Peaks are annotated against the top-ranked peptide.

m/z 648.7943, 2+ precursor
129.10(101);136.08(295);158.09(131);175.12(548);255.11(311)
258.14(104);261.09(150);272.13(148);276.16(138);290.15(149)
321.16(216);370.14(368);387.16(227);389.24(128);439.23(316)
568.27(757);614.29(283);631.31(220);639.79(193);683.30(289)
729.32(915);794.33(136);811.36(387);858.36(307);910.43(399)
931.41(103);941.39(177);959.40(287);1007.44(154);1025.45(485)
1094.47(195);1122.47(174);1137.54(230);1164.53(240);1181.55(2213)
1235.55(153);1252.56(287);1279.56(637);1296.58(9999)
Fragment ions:
1296.58,prec
1181.55,y9
729.32,b6
568.27,y4
175.12,y1
1025.45,y8
910.43,y7
811.36,y6
370.14,b3-NH3
439.23,y3
255.11,b2-NH3
858.36,b7
136.08,imm. Y
683.30,y5
959.40,b8
614.29,b5
1164.53,y9-NH3
387.16,b3
321.16,y2-NH3
1094.47,a9
639.79,prec-H2O 2+
941.39,b8-H2O
1122.47,b9
1007.44,y8-H2O
272.13,b2
794.33,y6-NH3
158.09,y1-NH3
931.41,a8
Sequences that fit:
* DRDVQDETYR (99%)
PTMs: none | Molecular formula: C52H81N17O22 | Precursor mass error: -0.1 ppm | Explained intensity: 90% | Bonds covered: 9 of 9 | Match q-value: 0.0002 | Precursor neutral mass: 1295.574 Da | Order not fixed by the main ion series: none

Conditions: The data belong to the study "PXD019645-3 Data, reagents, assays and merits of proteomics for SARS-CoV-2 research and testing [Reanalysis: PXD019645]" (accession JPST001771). The digest was prepared with trypsin. Data acquired on Orbitrap Fusion Lumos.